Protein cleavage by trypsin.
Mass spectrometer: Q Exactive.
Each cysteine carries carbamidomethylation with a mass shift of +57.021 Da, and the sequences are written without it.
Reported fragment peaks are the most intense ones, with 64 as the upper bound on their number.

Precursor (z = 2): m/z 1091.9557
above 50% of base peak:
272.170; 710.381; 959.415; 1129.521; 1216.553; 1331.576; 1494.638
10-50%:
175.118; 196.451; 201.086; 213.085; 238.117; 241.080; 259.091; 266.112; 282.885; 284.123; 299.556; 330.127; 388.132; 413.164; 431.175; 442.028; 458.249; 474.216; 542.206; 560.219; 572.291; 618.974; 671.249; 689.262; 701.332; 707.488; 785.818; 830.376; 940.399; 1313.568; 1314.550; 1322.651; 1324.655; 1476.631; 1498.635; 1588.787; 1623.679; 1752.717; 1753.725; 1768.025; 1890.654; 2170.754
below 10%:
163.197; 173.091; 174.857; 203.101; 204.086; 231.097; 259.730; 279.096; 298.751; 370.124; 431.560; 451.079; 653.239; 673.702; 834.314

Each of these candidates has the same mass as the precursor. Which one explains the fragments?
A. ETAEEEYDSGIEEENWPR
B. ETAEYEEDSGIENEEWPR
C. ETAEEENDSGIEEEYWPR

Answer: A, ETAEEEYDSGIEEENWPR. Matched fragment ions of the b and y series: 17 for A, 11 for B and 10 for C.

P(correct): 99%
Peak assignments: 173.091 = int. TA, 175.118 = y1, 201.086 = int. AE, 203.101 = a2, 213.085 = b2-18, 231.097 = b2, 241.080 = int. EE-18, 259.091 = int. EE, 272.170 = y2, 279.096 = int. YD, 284.123 = b3-18, 330.127 = int. AEE, 370.124 = int. EEE-18, 388.132 = int. EEE, 413.164 = b4-18, 431.175 = b4, 458.249 = y3, 542.206 = b5-18, 560.219 = b5, 572.291 = y4, 671.249 = b6-18, 689.262 = b6, 701.332 = y5, 830.376 = y6, 834.314 = b7-18, 959.415 = y7, 1129.521 = y9, 1216.553 = y10, 1313.568 = y11-18, 1314.550 = y11-17, 1331.576 = y11, 1476.631 = y12-18, 1494.638 = y12, 1623.679 = y13, 1752.717 = y14, 1753.725 = y14 iso1